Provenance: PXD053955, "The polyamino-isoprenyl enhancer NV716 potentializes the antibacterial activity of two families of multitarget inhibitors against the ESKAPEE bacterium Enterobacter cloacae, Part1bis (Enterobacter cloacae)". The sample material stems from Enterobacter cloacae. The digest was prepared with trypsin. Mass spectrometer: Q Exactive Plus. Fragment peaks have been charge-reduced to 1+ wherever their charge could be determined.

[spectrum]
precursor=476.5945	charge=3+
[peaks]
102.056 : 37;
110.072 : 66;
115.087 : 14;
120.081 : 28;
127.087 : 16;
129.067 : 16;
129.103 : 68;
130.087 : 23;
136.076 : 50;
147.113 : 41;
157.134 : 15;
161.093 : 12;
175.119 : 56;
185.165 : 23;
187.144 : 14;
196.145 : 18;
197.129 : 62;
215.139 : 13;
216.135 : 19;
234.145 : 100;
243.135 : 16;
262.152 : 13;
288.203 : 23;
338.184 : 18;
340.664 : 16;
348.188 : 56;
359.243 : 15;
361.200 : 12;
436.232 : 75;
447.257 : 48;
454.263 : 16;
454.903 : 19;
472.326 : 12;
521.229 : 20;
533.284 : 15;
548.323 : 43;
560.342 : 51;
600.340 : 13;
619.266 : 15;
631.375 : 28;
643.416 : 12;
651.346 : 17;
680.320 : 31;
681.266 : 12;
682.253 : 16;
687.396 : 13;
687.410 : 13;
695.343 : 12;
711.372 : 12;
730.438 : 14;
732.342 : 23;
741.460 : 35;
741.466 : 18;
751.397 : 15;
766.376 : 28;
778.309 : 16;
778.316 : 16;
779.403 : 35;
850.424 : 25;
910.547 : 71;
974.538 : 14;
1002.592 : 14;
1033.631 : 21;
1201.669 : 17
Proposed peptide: EPARPM[Oxidation]VAIVGGSK
How sure: almost certain
Formula: C61H106N18O19S
Mass error: +1.0 ppm
Explained intensity: 39%
Bond coverage: 8 of 13
From protein: Phosphoglycerate kinase (pgk, A0A6S5JWX2)
Observed mass: 1426.762 Da
Residues whose order the peaks leave open: E1-P2, A3-R4, P5-V7
Labelled peaks: 147.113 y1 | 234.145 y2 | 348.188 y4 | 447.257 y5 | 560.342 y6 | 631.375 y7 | 974.538 y10 | 1201.669 y12 | 129.103 y1-H2O | 130.087 y1-NH3 | 216.135 y2-H2O | 436.232 b4-H2O | 533.284 b5-H2O | 680.320 b6-H2O | 340.664 b6-H2O++ | 850.424 b8-H2O | 102.056 a1